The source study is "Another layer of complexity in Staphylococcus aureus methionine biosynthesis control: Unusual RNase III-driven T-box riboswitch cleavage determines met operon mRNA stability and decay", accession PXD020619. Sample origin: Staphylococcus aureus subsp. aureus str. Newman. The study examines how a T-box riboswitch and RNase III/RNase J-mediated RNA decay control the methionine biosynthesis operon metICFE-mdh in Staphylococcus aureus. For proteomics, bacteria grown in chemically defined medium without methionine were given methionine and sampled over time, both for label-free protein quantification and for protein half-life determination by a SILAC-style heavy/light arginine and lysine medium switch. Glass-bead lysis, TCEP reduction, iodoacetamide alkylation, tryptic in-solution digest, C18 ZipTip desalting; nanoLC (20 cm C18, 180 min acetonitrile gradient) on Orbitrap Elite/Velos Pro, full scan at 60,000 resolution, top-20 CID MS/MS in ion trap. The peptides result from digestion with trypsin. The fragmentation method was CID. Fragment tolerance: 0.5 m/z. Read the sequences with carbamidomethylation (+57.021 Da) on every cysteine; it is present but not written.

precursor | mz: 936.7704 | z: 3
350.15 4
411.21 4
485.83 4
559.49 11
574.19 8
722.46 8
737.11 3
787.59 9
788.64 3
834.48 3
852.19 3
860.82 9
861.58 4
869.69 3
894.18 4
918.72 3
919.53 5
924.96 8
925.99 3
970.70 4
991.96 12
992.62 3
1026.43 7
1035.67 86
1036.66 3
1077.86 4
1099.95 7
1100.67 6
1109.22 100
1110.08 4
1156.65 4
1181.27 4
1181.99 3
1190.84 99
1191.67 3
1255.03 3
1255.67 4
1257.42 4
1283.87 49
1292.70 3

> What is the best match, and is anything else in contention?
ELGEYFSDFFTSQTGETFYPHVAK[+8.0142] (0.99)

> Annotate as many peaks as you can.
b(4)-H2O = 411.21, y(5) = 559.49, y(6) = 722.46, y(13)++ = 737.11, y(14)++ = 787.59, y(15)++ = 860.82, y(7) = 869.69, y(17)++ = 991.96, y(18)++ = 1035.67, y(19)++ = 1109.22, y(10) = 1156.65, y(20)++ = 1190.84, y(22)++ = 1283.87

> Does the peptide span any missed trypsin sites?
Missed sites: 0.